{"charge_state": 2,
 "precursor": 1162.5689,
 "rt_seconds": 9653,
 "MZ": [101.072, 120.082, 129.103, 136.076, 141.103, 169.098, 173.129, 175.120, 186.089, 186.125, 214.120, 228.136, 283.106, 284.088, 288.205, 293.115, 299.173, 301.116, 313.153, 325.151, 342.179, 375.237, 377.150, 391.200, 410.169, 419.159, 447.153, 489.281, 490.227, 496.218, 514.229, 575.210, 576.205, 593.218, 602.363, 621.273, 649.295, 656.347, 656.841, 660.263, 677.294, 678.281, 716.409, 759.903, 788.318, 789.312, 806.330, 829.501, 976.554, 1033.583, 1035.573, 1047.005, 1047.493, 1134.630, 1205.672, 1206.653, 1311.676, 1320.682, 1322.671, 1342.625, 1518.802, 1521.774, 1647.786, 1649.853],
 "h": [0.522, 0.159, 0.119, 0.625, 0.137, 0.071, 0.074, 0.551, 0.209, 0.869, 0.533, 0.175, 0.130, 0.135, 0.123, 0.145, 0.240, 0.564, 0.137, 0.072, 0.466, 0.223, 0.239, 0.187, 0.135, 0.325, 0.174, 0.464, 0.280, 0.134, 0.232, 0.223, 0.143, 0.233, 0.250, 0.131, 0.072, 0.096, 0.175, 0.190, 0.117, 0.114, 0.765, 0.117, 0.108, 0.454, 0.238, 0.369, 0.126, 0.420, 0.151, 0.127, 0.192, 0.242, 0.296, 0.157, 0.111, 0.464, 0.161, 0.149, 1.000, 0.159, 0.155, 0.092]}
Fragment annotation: {"101.072": "immonium Q", "120.082": "immonium F", "136.076": "immonium Y", "175.120": "y(1)", "186.089": "internal-QG", "186.125": "a(2)", "214.120": "b(2)", "228.136": "internal-VQ", "288.205": "y(2)", "293.115": "internal-YE", "301.116": "internal-QGD", "325.151": "b(3)-NH3", "342.179": "b(3)", "375.237": "y(3)", "489.281": "y(4)", "496.218": "b(5)-H2O", "514.229": "b(5)", "602.363": "y(5)", "649.295": "a(6)", "660.263": "b(6)-NH3", "677.294": "b(6)", "716.409": "y(6)", "759.903": "y(14)++", "788.318": "b(7)-H2O", "789.312": "b(7)-NH3", "806.330": "b(7)", "829.501": "y(7)", "976.554": "y(8)", "1033.583": "y(9)", "1047.005": "y(19)-H2O++", "1047.493": "y(19)-NH3++", "1134.630": "y(10)", "1205.672": "y(11)", "1518.802": "y(14)"}
Possible peptides:
1. NVQGDYEPTDATGFININSLR, 99%
Mods: none
Elemental formula: C100H154N28O36
Calculated mass: 2323.1081 Da
From protein: Argininosuccinate synthase (ASS1, P00966)
Position in protein: 378-398
Taxon: Homo sapiens
Precursor neutral mass: 2323.123 Da

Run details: The sample material stems from Homo sapiens. The peptide ions were fragmented by HCD.